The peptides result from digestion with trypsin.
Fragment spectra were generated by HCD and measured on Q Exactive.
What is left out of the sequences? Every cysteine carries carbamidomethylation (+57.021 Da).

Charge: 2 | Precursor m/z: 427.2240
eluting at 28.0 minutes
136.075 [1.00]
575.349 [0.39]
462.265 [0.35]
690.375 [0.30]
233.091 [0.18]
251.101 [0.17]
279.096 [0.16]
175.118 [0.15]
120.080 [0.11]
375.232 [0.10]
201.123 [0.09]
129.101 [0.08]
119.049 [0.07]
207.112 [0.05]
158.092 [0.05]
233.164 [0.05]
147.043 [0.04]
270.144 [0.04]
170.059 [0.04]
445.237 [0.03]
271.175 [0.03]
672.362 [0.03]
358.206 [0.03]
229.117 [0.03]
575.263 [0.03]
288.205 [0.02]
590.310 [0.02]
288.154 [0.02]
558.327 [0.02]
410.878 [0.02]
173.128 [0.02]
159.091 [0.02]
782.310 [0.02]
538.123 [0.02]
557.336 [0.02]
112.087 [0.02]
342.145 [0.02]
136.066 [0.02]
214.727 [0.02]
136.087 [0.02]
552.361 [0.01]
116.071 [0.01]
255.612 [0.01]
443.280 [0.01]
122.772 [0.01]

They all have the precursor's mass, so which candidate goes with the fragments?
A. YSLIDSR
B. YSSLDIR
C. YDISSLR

C
The b and y ions that match come to 3 for A, 4 for B and 7 for C.

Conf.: 99%
Interpreted peaks:
- 175.118: y1
- 288.205: y2
- 375.232: y3
- 462.265: y4
- 575.349: y5
- 690.375: y6
- 279.096: b2
- 158.092: y1-NH3
- 271.175: y2-NH3
- 358.206: y3-NH3
- 445.237: y4-NH3
- 557.336: y5-H2O
- 558.327: y5-NH3
- 672.362: y6-H2O
- 251.101: a2
- 173.128: internal-IS-CO
- 201.123: internal-IS
- 229.117: internal-DI
- 270.144: internal-ISS-H2O
- 288.154: internal-ISS
- 112.087: immonium R-NH3
- 136.075: immonium Y